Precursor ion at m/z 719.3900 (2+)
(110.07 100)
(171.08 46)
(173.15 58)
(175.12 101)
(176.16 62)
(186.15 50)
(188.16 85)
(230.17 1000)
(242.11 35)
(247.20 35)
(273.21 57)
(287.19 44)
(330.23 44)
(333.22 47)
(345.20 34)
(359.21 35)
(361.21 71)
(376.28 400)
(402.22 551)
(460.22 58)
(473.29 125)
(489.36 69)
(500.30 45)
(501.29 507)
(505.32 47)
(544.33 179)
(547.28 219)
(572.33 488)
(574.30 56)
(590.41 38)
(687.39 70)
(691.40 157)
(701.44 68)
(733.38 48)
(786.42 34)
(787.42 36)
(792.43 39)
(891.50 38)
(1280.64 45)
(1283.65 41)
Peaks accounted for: y1 +K[TMT6plex] at 376.28; y2 +E at 505.32; y5 +SAE at 792.43; y6 +V at 891.50; b1 +[TMT6plex]-M at 361.21; b3 +AD at 547.28; b5 +VS at 733.38; y4-H2O at 687.39; a1 at 333.22; cleaved tag at 230.17
Match: [TMT6plex]-MADVSAEEK[TMT6plex]
Conf.: secure
Chemical formula: C55[13C]8H106N12[15N]2O21S | Monoisotopic mass: 1436.7587 Da | Mass error: +4.7 ppm | Bonds covered: 6 of 8 | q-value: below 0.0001 | Protein match: Ubiquitin-associated domain-containing protein 1 (Ubac1, Q8VDI7) | Neutral mass: 1436.765 Da | Residues the ladder does not order: A2-D3, A6-E7

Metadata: Sample species: Mus musculus. Recorded for this sample: material: skeletal muscle. Digestion was done with trypsin. Analysis was carried out on Q Exactive HF.